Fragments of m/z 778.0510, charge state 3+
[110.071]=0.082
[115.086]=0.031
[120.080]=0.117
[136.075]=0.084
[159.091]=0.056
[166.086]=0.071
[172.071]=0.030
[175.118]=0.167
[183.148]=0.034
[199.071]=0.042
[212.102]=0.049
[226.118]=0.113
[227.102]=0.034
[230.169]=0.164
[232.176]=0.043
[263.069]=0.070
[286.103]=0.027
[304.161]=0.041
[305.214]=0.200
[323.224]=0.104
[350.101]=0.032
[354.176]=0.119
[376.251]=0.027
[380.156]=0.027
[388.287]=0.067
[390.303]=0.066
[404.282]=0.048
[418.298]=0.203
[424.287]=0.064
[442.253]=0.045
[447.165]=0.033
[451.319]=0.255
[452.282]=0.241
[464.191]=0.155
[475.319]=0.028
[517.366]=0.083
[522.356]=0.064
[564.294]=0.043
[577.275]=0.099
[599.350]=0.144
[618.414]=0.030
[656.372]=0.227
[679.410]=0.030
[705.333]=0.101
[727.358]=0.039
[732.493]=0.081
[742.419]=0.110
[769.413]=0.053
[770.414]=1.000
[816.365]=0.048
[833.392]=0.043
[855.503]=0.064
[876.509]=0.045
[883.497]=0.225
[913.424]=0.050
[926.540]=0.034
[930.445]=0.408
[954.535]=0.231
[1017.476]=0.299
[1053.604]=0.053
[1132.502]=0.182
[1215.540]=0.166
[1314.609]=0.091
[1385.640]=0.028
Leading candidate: [TMTpro]-FFGNLAVM[Oxidation]DSPQQIC[Carbamidomethyl]ER 99%
Calculated mass: 2331.1312 Da
Mass error: -0.0 ppm
Explained intensity: 71%
Bonds covered: 16 of 16
Source protein: 26S proteasome non-ATPase regulatory subunit 5 (Psmd5, Q8BJY1)
Protein's organism: Mus musculus
Precursor neutral mass: 2331.131 Da
Peak identities: y1 +R at 175.118 | y2 +E at 304.161 | y3 +C[Carbamidomethyl] at 464.191 | y4 +I at 577.275 | y5 +Q at 705.333 | y6 +Q at 833.392 | y7 +P at 930.445 | y8 +S at 1017.476 | y9 +D at 1132.502 | b1 +[TMTpro]-F at 452.282 | b2 +F at 599.350 | b3 +G at 656.372 | b4 +N at 770.414 | b5 +L at 883.497 | b6 +A at 954.535 | b7 +V at 1053.604 | y3-NH3 at 447.165 | y6-NH3 at 816.365 | y7-NH3 at 913.424 | y10-CH4SO at 1215.540 | y11-CH4SO at 1314.609 | y12-CH4SO at 1385.640 | a1 at 424.287 | a4 at 742.419 | a5 at 855.503 | a6 at 926.540 | int(GN) at 172.071 | int(PQ) at 226.118 | int(M[Oxidation]D) at 263.069 | int(M[Oxidation]DS) at 350.101 | int(PQQ) at 354.176 | Imm-F at 120.080 | tag ion at 305.214

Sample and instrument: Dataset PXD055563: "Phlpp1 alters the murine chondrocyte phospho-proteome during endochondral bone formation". Sample origin: Mus musculus. Experimental condition: material: chondrocytes; extract: total protein (unenriched); fraction: 12. Peptides were produced with trypsin as the protease. The measurements were made on Orbitrap Fusion Lumos.